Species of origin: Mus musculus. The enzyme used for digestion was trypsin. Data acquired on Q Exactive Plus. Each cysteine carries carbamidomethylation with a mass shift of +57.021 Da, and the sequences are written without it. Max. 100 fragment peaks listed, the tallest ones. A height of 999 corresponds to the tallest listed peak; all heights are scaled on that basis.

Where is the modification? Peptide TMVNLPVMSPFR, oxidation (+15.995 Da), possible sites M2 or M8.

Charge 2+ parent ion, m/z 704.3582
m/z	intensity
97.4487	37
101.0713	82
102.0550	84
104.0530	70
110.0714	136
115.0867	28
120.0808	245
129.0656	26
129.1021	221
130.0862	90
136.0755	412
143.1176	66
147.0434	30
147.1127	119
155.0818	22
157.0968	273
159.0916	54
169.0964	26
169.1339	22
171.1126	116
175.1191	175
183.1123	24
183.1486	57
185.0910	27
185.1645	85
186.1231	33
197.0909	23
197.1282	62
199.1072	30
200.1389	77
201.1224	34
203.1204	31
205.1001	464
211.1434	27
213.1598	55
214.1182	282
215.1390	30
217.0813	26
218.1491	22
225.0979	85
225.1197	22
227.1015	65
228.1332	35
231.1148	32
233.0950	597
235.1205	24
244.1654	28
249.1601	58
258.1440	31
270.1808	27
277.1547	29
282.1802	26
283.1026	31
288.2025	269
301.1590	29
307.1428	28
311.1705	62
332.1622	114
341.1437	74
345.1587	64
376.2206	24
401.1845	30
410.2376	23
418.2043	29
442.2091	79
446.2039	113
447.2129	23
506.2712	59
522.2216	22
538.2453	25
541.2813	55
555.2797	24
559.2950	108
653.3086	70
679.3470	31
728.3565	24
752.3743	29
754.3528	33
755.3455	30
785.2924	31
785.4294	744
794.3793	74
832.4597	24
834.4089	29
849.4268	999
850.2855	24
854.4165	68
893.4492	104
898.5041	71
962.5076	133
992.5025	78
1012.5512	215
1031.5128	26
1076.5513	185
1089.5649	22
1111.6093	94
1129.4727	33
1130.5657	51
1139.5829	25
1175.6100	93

Agreement with b2+ at 233.0950, y7+ at 849.4268 and y9+ at 1076.5513 is found for M8 but not for M2. The site is M8, that is, TMVNLPVM[Oxidation]SPFR.

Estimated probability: 0.99
Matched peaks: 175.1191 is y1+, 506.2712 is y4+, 653.3086 is y5+, 752.3743 is y6+, 849.4268 is y7+, 962.5076 is y8+, 1076.5513 is y9+, 1175.6100 is y10+, 233.0950 is b2+, 332.1622 is b3+, 446.2039 is b4+, 559.2950 is b5+, 785.4294 is y7-CH4SO+, 1012.5512 is y9-CH4SO+, 541.2813 is b5-H2O+, 205.1001 is a2+, 345.1587 is int MVN, 104.0530 is imm M, 120.0808 is imm F